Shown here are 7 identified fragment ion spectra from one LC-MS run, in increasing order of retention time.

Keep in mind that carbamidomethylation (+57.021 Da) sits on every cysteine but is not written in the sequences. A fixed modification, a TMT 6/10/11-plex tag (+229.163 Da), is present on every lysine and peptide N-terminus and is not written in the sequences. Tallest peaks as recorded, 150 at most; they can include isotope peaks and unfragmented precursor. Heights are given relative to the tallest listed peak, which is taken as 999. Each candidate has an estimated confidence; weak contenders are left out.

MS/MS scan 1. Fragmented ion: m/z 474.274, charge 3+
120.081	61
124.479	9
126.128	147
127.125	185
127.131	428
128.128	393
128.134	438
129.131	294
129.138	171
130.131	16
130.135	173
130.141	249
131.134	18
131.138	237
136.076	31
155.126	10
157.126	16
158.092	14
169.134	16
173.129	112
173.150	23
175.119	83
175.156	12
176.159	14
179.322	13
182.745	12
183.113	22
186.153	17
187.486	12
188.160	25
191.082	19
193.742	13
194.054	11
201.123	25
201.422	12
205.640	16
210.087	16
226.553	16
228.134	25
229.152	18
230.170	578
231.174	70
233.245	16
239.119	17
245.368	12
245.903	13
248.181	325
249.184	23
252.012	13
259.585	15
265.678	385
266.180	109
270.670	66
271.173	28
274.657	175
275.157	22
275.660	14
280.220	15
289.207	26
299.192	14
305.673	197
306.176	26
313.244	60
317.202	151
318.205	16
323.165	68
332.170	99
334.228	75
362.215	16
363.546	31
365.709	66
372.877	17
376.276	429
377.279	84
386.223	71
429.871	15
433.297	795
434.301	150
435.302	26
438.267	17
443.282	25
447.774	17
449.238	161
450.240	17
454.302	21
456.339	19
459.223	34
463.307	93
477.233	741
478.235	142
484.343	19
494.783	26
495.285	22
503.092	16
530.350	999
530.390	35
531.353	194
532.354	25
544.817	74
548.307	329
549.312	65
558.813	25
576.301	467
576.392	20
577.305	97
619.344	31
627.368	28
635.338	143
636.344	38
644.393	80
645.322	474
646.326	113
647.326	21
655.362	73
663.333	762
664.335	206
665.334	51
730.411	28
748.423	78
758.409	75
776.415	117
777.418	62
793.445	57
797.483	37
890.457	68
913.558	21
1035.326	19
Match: SCVSLNPGK at M+1
Confidence in the match: 0.99
Mods: only the fixed ones
Explained intensity: 81%
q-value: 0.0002
Fragment annotation: tag reporter = 126.128, tag reporter = 127.125, tag reporter = 127.131, tag reporter = 128.128, tag reporter = 128.134, tag reporter = 129.131, tag reporter = 129.138, tag reporter = 130.131, tag reporter = 130.135, tag reporter = 130.141, tag reporter = 131.134, tag reporter = 131.138, internal SL-28 = 173.129, internal SL-18 = 183.113, internal SL = 201.123, internal LN = 228.134, whole tag = 230.170, whole tag isotope = 231.174, y3^2+ = 265.678, y3^2+ isotope = 266.180, a1 = 289.207, b1 = 317.202, b1 isotope = 318.205, y1 = 376.276, y1 isotope = 377.279, y2 = 433.297, y2 isotope = 434.301, y2 2nd isotope = 435.302, a2 = 449.238, a2 isotope = 450.240, b2-18 = 459.223, b2 = 477.233, b2 isotope = 478.235, y3 = 530.350, y3 isotope = 531.353, y3 2nd isotope = 532.354, a3 = 548.307, a3 isotope = 549.312, b3 = 576.301, b3 isotope = 577.305, y4-17 = 627.368, a4 = 635.338, a4 isotope = 636.344, y4 = 644.393, b4-18 = 645.322, b4-18 isotope = 646.326, b4-18 2nd isotope = 647.326, b4 = 663.333, b4 isotope = 664.335, b4 2nd isotope = 665.334, a5 = 748.423, b5-18 = 758.409, b5 = 776.415, b5 isotope = 777.418, b6 = 890.457

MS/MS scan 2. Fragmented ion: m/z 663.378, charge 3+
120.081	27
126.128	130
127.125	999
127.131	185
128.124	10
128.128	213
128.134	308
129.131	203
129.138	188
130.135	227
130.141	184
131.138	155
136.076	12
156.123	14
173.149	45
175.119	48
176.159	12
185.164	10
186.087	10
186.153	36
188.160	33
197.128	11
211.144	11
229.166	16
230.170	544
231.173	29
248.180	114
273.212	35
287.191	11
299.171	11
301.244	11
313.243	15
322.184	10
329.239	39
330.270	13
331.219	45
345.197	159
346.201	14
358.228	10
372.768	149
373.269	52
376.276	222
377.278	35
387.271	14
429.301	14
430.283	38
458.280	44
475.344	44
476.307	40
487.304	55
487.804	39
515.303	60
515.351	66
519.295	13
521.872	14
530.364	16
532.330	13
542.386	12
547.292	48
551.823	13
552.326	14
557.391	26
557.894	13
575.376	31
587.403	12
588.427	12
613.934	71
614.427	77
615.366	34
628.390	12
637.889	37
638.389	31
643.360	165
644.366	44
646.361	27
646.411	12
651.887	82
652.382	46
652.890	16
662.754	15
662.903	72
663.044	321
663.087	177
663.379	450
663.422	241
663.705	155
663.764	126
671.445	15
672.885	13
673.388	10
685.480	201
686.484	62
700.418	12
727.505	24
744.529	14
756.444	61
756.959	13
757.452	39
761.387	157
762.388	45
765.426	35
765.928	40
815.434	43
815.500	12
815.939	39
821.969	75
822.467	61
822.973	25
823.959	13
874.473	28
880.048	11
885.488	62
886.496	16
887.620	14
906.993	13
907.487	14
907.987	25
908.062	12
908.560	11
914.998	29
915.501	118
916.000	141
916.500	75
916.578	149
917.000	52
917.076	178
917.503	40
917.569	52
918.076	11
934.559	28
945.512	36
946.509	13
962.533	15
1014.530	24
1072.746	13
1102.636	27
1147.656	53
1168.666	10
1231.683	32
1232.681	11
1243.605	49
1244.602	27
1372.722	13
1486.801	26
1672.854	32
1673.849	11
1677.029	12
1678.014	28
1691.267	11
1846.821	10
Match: DLGQIEENDLVRK at M+1
Confidence in the match: 0.99
Mods: only the fixed ones
Explained intensity: 60%
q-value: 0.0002
Fragment annotation: tag reporter = 126.128, tag reporter = 127.125, tag reporter = 127.131, tag reporter = 128.124, tag reporter = 128.128, tag reporter = 128.134, tag reporter = 129.131, tag reporter = 129.138, tag reporter = 130.135, tag reporter = 130.141, tag reporter = 131.138, whole tag = 230.170, whole tag isotope = 231.173, internal LGQ = 299.171, b1 = 345.197, b1 isotope = 346.201, y4^2+ = 372.768, y4^2+ isotope = 373.269, y1 = 376.276, y1 isotope = 377.278, y5^2+ = 430.283, b2 = 458.280, y6^2+ = 487.304, y6^2+ isotope = 487.804, b3 = 515.303, y2-17 = 515.351, y7^2+ = 551.823, y7^2+ isotope = 552.326, a4 = 615.366, b4 = 643.360, b4 isotope = 644.366, prec^3+ = 663.044, prec^3+ isotope = 663.379, y9^2+ = 672.885, y9^2+ isotope = 673.388, y4-17 = 727.505, y4 = 744.529, b5 = 756.444, b5 isotope = 757.452, y11^2+ = 765.426, y11^2+ isotope = 765.928, y12^2+ = 821.969, y12^2+ isotope = 822.467, y12^2+ 2nd isotope = 822.973, b6 = 885.488, b6 isotope = 886.496, b7 = 1014.530, y7 = 1102.636, y8 = 1231.683, y8 isotope = 1232.681, b9 = 1243.605, b9 isotope = 1244.602

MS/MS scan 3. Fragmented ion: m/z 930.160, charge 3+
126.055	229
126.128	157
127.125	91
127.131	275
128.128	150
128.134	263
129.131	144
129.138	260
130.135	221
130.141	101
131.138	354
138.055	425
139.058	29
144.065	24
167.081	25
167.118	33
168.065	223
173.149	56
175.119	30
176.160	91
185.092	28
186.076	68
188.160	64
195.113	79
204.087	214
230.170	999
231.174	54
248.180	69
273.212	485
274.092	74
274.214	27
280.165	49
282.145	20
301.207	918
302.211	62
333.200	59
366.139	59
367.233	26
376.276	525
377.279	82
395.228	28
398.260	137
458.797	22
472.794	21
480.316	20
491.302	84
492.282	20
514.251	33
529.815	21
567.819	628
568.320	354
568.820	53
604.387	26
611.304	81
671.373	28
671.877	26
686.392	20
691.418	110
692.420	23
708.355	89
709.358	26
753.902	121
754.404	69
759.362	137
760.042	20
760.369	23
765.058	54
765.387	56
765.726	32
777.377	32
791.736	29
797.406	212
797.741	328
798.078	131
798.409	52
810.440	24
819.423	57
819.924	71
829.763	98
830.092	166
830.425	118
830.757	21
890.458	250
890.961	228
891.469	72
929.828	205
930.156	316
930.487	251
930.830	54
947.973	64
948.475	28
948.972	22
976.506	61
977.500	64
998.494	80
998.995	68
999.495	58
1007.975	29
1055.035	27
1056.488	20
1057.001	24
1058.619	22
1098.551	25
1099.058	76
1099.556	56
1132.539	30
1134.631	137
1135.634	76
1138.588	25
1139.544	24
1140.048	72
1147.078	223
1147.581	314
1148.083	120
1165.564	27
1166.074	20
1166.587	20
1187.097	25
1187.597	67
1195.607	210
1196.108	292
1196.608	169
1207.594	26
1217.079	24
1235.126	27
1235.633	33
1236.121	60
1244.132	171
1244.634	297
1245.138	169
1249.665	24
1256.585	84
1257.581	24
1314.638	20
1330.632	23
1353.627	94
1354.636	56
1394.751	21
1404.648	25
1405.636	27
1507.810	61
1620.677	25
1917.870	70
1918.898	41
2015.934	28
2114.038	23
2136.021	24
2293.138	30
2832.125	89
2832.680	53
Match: APPPSLTDCIGTVDSRAESIDK at M+1
Confidence in the match: 0.99
Mods: only the fixed ones
Explained intensity: 77%
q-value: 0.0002
Fragment annotation: tag reporter = 126.128, tag reporter = 127.125, tag reporter = 127.131, tag reporter = 128.128, tag reporter = 128.134, tag reporter = 129.131, tag reporter = 129.138, tag reporter = 130.135, tag reporter = 130.141, tag reporter = 131.138, internal PS-18 = 167.081, internal PP-28 = 167.118, internal PS = 185.092, internal PP = 195.113, whole tag = 230.170, whole tag isotope = 231.174, a1 = 273.212, a1 isotope = 274.214, internal PPS = 282.145, b1 = 301.207, b1 isotope = 302.211, y1 = 376.276, y1 isotope = 377.279, internal PPSL = 395.228, b2 = 398.260, y2 = 491.302, internal PPPSL = 492.282, internal PSLTD = 514.251, y8^2+ = 567.819, y8^2+ isotope = 568.320, y8^2+ 2nd isotope = 568.820, y3 = 604.387, internal PPSLTD = 611.304, y4 = 691.418, y4 isotope = 692.420, y12^2+ = 753.902, y12^2+ isotope = 754.404, y19^3+ = 765.058, y19^3+ isotope = 765.387, y19^3+ 2nd isotope = 765.726, y20^3+ = 797.406, y20^3+ isotope = 797.741, y20^3+ 2nd isotope = 798.078, y20^3+ 3rd isotope = 798.409, y13^2+ = 810.440, y21^3+ = 829.763, y21^3+ isotope = 830.092, y21^3+ 2nd isotope = 830.425, y21^3+ 3rd isotope = 830.757, y14^2+ = 890.458, y14^2+ isotope = 890.961, y14^2+ 2nd isotope = 891.469, prec^3+ = 929.828, prec^3+ isotope = 930.156, prec^3+ 2nd isotope = 930.487, prec^3+ 3rd isotope = 930.830, y15^2+ = 947.973, y15^2+ isotope = 948.475, y15^2+ 2nd isotope = 948.972, y16^2+ = 998.494, y16^2+ isotope = 998.995, y16^2+ 2nd isotope = 999.495, y17^2+ = 1055.035, y18^2+ = 1098.551, y18^2+ isotope = 1099.058, y18^2+ 2nd isotope = 1099.556, y8 = 1134.631, y8 isotope = 1135.634, y19^2+ = 1147.078, y19^2+ isotope = 1147.581, y19^2+ 2nd isotope = 1148.083, y20-17^2+ = 1187.097, y20-17^2+ isotope = 1187.597, y20^2+ = 1195.607, y20^2+ isotope = 1196.108, y20^2+ 2nd isotope = 1196.608, y21-18^2+ = 1235.126, y21-18^2+ isotope = 1235.633, y21^2+ = 1244.132, y21^2+ isotope = 1244.634, y21^2+ 2nd isotope = 1245.138, y9 = 1249.665, y19 = 2293.138

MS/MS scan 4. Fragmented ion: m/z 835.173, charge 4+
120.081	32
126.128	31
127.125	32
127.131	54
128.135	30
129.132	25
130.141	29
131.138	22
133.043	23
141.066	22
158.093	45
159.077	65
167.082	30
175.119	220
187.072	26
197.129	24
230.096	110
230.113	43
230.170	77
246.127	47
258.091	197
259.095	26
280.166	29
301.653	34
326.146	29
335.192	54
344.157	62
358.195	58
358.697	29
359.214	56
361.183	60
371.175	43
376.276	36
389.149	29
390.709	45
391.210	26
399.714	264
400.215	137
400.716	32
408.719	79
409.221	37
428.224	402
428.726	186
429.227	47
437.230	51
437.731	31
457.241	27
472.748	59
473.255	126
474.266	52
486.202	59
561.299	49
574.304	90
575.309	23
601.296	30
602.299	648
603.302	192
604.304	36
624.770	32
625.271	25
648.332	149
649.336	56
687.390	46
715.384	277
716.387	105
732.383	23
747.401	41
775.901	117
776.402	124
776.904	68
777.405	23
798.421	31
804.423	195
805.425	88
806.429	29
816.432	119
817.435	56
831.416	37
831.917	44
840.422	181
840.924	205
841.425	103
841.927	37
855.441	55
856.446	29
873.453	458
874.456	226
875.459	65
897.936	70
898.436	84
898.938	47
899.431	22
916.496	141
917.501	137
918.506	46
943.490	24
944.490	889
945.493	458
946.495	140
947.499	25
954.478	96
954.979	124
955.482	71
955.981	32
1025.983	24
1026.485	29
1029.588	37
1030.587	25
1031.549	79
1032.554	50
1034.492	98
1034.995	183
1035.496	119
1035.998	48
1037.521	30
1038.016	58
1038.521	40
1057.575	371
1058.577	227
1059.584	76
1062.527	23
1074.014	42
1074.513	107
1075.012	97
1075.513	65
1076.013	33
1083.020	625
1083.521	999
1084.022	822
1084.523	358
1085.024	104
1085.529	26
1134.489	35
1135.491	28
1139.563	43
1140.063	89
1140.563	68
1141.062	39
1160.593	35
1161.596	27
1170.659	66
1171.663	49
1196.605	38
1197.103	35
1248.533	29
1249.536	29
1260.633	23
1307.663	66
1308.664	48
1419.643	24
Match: ENEITGALLPCLDESRFENLGVSSLGER at M+3
Confidence in the match: 0.90
Mods: only the fixed ones
Explained intensity: 84%
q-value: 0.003
Fragment annotation: Imm-F = 120.081, tag reporter = 126.128, tag reporter = 127.125, tag reporter = 127.131, tag reporter = 128.135, tag reporter = 129.132, tag reporter = 130.141, tag reporter = 131.138, Imm-C(cam) = 133.043, internal TG-18 = 141.066, y1-17 = 158.093, internal TG = 159.077, y1 = 175.119, internal GE = 187.072, internal PC-28 = 230.096, internal TGA = 230.113, whole tag = 230.170, internal PC = 258.091, internal PC isotope = 259.095, y3-17 = 344.157, b1 = 359.214, y3 = 361.183, internal LPC = 371.175, internal CLD = 389.149, internal SRF = 391.210, y4-17 = 457.241, b2 = 473.255, y4 = 474.266, internal PCLD = 486.202, y5 = 561.299, a3 = 574.304, a3 isotope = 575.309, b3 = 602.299, b3 isotope = 603.302, b3 2nd isotope = 604.304, y6 = 648.332, y6 isotope = 649.336, a4 = 687.390, b4 = 715.384, b4 isotope = 716.387, y13^2+ = 732.383, y7 = 747.401, y14^2+ = 775.901, y14^2+ isotope = 776.402, y14^2+ 2nd isotope = 776.904, y14^2+ 3rd isotope = 777.405, b5-18 = 798.421, y8 = 804.423, y8 isotope = 805.425, y8 2nd isotope = 806.429, b5 = 816.432, b5 isotope = 817.435, y15-18^2+ = 831.416, y15-17^2+ = 831.917, y15^2+ = 840.422, y15^2+ isotope = 840.924, y15^2+ 2nd isotope = 841.425, y15^2+ 3rd isotope = 841.927, b6-18 = 855.441, b6-18 isotope = 856.446, b6 = 873.453, b6 isotope = 874.456, b6 2nd isotope = 875.459, y16^2+ = 897.936, y16^2+ isotope = 898.436, y16^2+ 2nd isotope = 898.938, a7 = 916.496, a7 isotope = 917.501, a7 2nd isotope = 918.506, b7 = 944.490, b7 isotope = 945.493, b7 2nd isotope = 946.495, b7 3rd isotope = 947.499, y17^2+ = 954.478, y17^2+ isotope = 954.979, y17^2+ 2nd isotope = 955.482, y17^2+ 3rd isotope = 955.981, y18-17^2+ = 1025.983, y18-17^2+ isotope = 1026.485, y10 = 1031.549, y10 isotope = 1032.554, y18^2+ = 1034.492, y18^2+ isotope = 1034.995, y18^2+ 2nd isotope = 1035.496, y18^2+ 3rd isotope = 1035.998, b8 = 1057.575, b8 isotope = 1058.577, b8 2nd isotope = 1059.584, y19-18^2+ = 1074.014, y19-17^2+ = 1074.513, y19-17^2+ isotope = 1075.012, y19-17^2+ 2nd isotope = 1075.513, y19-17^2+ 3rd isotope = 1076.013, y19^2+ = 1083.020, y19^2+ isotope = 1083.521, y19^2+ 2nd isotope = 1084.022, y19^2+ 3rd isotope = 1084.523, y20^2+ = 1139.563, y20^2+ isotope = 1140.063, y20^2+ 2nd isotope = 1140.563, y20^2+ 3rd isotope = 1141.062, y11 = 1160.593, y11 isotope = 1161.596, b9 = 1170.659, b9 isotope = 1171.663, y12 = 1307.663, y12 isotope = 1308.664

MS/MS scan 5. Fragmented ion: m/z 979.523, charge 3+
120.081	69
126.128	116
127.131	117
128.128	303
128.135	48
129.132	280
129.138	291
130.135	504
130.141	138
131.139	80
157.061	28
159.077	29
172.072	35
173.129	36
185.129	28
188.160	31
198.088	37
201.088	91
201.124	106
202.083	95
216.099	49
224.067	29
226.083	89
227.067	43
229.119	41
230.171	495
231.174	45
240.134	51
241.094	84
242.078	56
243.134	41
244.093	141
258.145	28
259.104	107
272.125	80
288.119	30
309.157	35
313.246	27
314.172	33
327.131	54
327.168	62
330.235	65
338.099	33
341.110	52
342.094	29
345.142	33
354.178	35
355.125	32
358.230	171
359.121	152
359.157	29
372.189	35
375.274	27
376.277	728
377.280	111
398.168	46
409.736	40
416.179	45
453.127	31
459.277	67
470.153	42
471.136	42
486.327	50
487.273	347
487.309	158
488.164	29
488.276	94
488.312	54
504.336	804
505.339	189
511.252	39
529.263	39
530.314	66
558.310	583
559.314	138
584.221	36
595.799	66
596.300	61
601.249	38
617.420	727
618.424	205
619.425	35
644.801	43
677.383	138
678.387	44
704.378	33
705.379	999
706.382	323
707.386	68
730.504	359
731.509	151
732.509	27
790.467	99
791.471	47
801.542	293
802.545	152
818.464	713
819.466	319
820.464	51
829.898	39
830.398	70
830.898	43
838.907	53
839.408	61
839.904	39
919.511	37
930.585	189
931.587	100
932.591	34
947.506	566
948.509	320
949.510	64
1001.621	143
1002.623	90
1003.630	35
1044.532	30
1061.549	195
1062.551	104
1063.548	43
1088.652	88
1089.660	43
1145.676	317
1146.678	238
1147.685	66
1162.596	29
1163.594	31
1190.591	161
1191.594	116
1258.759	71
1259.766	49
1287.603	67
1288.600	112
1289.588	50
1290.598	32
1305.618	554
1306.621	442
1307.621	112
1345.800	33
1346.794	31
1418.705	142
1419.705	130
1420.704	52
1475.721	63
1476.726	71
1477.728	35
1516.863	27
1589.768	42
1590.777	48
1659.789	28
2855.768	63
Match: QEAFLENEDLGNSLGSAEALLQK at M+2
Confidence in the match: 0.99
Mods: only the fixed ones
Explained intensity: 92%
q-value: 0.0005
Fragment annotation: Imm-F = 120.081, tag reporter = 126.128, tag reporter = 127.131, tag reporter = 128.128, tag reporter = 128.135, tag reporter = 129.132, tag reporter = 129.138, tag reporter = 130.135, tag reporter = 130.141, tag reporter = 131.139, internal SA = 159.077, internal GN = 172.072, internal SL-28 = 173.129, internal AL = 185.129, internal GSA-18 = 198.088, internal EA = 201.088, internal SL = 201.124, internal NS = 202.083, internal GSA = 216.099, internal EN-18 = 226.083, internal DL = 229.119, whole tag = 230.171, whole tag isotope = 231.174, internal SLG-18 = 240.134, internal GNS-18 = 241.094, internal LE = 243.134, internal EN = 244.093, internal SLG = 258.145, internal GNS = 259.104, internal AEA = 272.125, internal SAE = 288.119, internal EAL = 314.172, a1 = 330.235, internal NED-18 = 341.110, internal GSAE = 345.142, b1 = 358.230, internal NED = 359.121, internal SAEA = 359.157, internal LGNS = 372.189, y1 = 376.277, y1 isotope = 377.280, a2 = 459.277, y2-18 = 486.327, b2 = 487.273, y2-17 = 487.309, internal ENED = 488.164, b2 isotope = 488.276, y2-17 isotope = 488.312, y2 = 504.336, y2 isotope = 505.339, a3 = 530.314, b3 = 558.310, b3 isotope = 559.314, y3 = 617.420, y3 isotope = 618.424, y3 2nd isotope = 619.425, a4 = 677.383, a4 isotope = 678.387, b4 = 705.379, b4 isotope = 706.382, b4 2nd isotope = 707.386, y4 = 730.504, y4 isotope = 731.509, y4 2nd isotope = 732.509, a5 = 790.467, a5 isotope = 791.471, y5 = 801.542, y5 isotope = 802.545, b5 = 818.464, b5 isotope = 819.466, b5 2nd isotope = 820.464, a6 = 919.511, y6 = 930.585, y6 isotope = 931.587, y6 2nd isotope = 932.591, b6 = 947.506, b6 isotope = 948.509, b6 2nd isotope = 949.510, y7 = 1001.621, y7 isotope = 1002.623, y7 2nd isotope = 1003.630, b7-17 = 1044.532, b7 = 1061.549, b7 isotope = 1062.551, b7 2nd isotope = 1063.548, y8 = 1088.652, y8 isotope = 1089.660, y9 = 1145.676, y9 isotope = 1146.678, y9 2nd isotope = 1147.685, a8 = 1162.596, a8 isotope = 1163.594, b8 = 1190.591, b8 isotope = 1191.594, y10 = 1258.759, y10 isotope = 1259.766, b9-18 = 1287.603, b9-17 = 1288.600, b9 = 1305.618, b9 isotope = 1306.621, b9 2nd isotope = 1307.621, y11 = 1345.800, y11 isotope = 1346.794, b10 = 1418.705, b10 isotope = 1419.705, b10 2nd isotope = 1420.704, b11 = 1475.721, b11 isotope = 1476.726, b11 2nd isotope = 1477.728, y13 = 1516.863, b12 = 1589.768, b12 isotope = 1590.777, b13-17 = 1659.789

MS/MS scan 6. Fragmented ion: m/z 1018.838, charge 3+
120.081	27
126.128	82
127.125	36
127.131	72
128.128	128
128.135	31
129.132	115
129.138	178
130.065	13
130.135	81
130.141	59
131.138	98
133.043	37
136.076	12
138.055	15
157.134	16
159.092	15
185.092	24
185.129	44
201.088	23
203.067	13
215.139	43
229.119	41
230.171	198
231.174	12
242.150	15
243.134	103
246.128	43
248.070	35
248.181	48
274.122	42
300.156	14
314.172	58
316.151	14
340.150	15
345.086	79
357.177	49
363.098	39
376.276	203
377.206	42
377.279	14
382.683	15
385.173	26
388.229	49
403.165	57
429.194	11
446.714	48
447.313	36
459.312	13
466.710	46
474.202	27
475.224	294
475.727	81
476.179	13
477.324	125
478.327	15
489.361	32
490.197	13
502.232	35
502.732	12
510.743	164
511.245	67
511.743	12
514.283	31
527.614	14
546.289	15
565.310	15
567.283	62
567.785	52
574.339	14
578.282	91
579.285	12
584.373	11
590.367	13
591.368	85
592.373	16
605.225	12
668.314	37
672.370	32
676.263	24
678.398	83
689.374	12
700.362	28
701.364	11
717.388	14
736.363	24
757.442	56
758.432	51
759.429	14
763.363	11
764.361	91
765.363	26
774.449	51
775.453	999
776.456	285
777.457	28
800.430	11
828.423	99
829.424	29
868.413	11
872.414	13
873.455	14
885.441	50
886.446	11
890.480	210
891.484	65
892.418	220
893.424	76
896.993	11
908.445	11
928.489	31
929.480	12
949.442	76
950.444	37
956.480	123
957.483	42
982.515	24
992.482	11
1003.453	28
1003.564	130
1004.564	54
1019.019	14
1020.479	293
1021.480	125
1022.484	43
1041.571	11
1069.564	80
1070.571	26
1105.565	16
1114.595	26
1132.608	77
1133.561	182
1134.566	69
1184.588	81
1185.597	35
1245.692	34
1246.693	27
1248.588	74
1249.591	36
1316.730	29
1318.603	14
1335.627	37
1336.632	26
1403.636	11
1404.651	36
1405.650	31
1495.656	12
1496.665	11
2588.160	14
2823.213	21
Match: M(ox)SNWQGAIDSCLEALELDPSNTK at M+1
Confidence in the match: 0.99
Mods: oxidation on M1
Explained intensity: 81%
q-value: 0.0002
Fragment annotation: tag reporter = 126.128, tag reporter = 127.125, tag reporter = 127.131, tag reporter = 128.128, tag reporter = 128.135, tag reporter = 129.132, tag reporter = 129.138, tag reporter = 130.135, tag reporter = 130.141, tag reporter = 131.138, Imm-C(cam) = 133.043, internal AI-28 = 157.134, Imm-W = 159.092, internal PS = 185.092, internal AI = 185.129, internal EA = 201.088, internal DS = 203.067, internal LE-28 = 215.139, internal ID = 229.119, whole tag = 230.171, whole tag isotope = 231.174, internal GAI = 242.150, internal LE = 243.134, internal CL-28 = 246.128, internal SC = 248.070, internal CL = 274.122, internal AID = 300.156, internal LEA = 314.172, internal IDS = 316.151, internal DSC-18 = 345.086, internal GAID = 357.177, internal DSC = 363.098, y1 = 376.276, b1 = 377.206, y1 isotope = 377.279, y5^2+ = 388.229, internal CLE = 403.165, y2-18 = 459.312, internal CLEA = 474.202, internal IDSC = 476.179, y2 = 477.324, y2 isotope = 478.327, internal SCLE = 490.197, b3-64 = 514.283, y3-17 = 574.339, b3 = 578.282, b3 isotope = 579.285, y3 = 591.368, y3 isotope = 592.373, y4 = 678.398, b4-64 = 700.362, b4-64 isotope = 701.364, a4 = 736.363, y5-18 = 757.442, y5-17 = 758.432, y5-17 isotope = 759.429, b4 = 764.361, b4 isotope = 765.363, y5 = 775.453, y5 isotope = 776.456, y5 2nd isotope = 777.457, b5-64 = 828.423, b5-64 isotope = 829.424, y6-17 = 873.455, b6-64 = 885.441, b6-64 isotope = 886.446, y6 = 890.480, y6 isotope = 891.484, b5 = 892.418, b5 isotope = 893.424, b6 = 949.442, b6 isotope = 950.444, b7-64 = 956.480, b7-64 isotope = 957.483, a7 = 992.482, b7-17 = 1003.453, y7 = 1003.564, y7 isotope = 1004.564, b7 = 1020.479, b7 isotope = 1021.480, b7 2nd isotope = 1022.484, b8-64 = 1069.564, b8-64 isotope = 1070.571, a8 = 1105.565, y8-18 = 1114.595, y8 = 1132.608, b8 = 1133.561, b8 isotope = 1134.566, b9-64 = 1184.588, b9-64 isotope = 1185.597, y9 = 1245.692, y9 isotope = 1246.693, b9 = 1248.588, b9 isotope = 1249.591, y10 = 1316.730, b10-17 = 1318.603, b10 = 1335.627, b10 isotope = 1336.632, b11 = 1495.656, b11 isotope = 1496.665

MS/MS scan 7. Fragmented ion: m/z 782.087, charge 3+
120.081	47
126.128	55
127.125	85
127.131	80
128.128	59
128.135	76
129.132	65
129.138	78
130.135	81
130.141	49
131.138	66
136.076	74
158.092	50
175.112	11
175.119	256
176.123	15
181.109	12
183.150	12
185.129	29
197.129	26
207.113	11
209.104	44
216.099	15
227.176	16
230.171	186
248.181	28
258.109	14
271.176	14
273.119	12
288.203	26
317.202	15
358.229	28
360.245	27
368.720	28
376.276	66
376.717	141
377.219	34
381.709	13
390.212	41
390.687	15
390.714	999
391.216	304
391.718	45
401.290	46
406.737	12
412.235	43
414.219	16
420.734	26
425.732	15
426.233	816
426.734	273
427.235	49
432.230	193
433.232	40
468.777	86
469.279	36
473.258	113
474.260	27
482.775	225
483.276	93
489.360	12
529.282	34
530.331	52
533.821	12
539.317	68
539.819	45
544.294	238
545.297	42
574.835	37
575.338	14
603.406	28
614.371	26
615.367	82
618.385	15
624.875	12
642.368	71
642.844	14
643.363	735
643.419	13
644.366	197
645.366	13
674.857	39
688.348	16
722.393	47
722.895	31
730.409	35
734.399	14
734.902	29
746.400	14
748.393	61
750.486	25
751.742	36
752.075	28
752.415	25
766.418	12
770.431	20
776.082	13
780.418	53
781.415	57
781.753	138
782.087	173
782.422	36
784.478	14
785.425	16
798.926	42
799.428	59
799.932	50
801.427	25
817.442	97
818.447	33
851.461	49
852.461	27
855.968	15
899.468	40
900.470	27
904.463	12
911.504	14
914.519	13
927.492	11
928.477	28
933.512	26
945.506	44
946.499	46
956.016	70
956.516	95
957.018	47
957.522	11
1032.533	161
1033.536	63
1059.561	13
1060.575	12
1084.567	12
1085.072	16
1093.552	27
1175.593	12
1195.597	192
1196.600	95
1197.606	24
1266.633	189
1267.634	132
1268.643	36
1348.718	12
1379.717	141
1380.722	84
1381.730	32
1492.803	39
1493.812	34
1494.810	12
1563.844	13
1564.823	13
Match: QDAVHAILAYSQSAEELLR at M+1
Confidence in the match: 0.99
Mods: only the fixed ones
Explained intensity: 78%
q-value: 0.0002
Fragment annotation: tag reporter = 126.128, tag reporter = 127.125, tag reporter = 127.131, tag reporter = 128.128, tag reporter = 128.135, tag reporter = 129.132, tag reporter = 129.138, tag reporter = 130.135, tag reporter = 130.141, tag reporter = 131.138, Imm-Y = 136.076, y1-17 = 158.092, y1 = 175.119, y1 isotope = 176.123, internal HA-28 = 181.109, internal AI = 185.129, internal HA = 209.104, internal SQ = 216.099, internal IL = 227.176, whole tag = 230.171, y2-17 = 271.176, y2 = 288.203, b1 = 358.229, b5-18^2+ = 381.709, b5^2+ = 390.714, b5^2+ isotope = 391.216, b5^2+ 2nd isotope = 391.718, y3 = 401.290, b6^2+ = 426.233, b6^2+ isotope = 426.734, b6^2+ 2nd isotope = 427.235, b2 = 473.258, b2 isotope = 474.260, b7^2+ = 482.775, b7^2+ isotope = 483.276, y4 = 530.331, b8^2+ = 539.317, b8^2+ isotope = 539.819, b3 = 544.294, b3 isotope = 545.297, b9^2+ = 574.835, b9^2+ isotope = 575.338, a4 = 615.367, b4 = 643.363, b4 isotope = 644.366, b4 2nd isotope = 645.366, y6 = 730.409, prec-17^3+ = 776.082, b5 = 780.418, b5 isotope = 781.415, prec^3+ = 781.753, prec^3+ isotope = 782.087, prec^3+ 2nd isotope = 782.422, y7-18 = 799.428, y7 = 817.442, y7 isotope = 818.447, b6 = 851.461, b6 isotope = 852.461, y8-18 = 927.492, y8-17 = 928.477, y8 = 945.506, y9 = 1032.533, y9 isotope = 1033.536, y10 = 1195.597, y10 isotope = 1196.600, y10 2nd isotope = 1197.606, y11 = 1266.633, y11 isotope = 1267.634, y11 2nd isotope = 1268.643, y12 = 1379.717, y12 isotope = 1380.722, y12 2nd isotope = 1381.730, y13 = 1492.803, y13 isotope = 1493.812, y13 2nd isotope = 1494.810, y14 = 1563.844

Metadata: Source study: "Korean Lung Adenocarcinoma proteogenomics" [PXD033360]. The material is from Homo sapiens. Protein cleavage by trypsin. MS/MS on Q Exactive, fragmentation by HCD.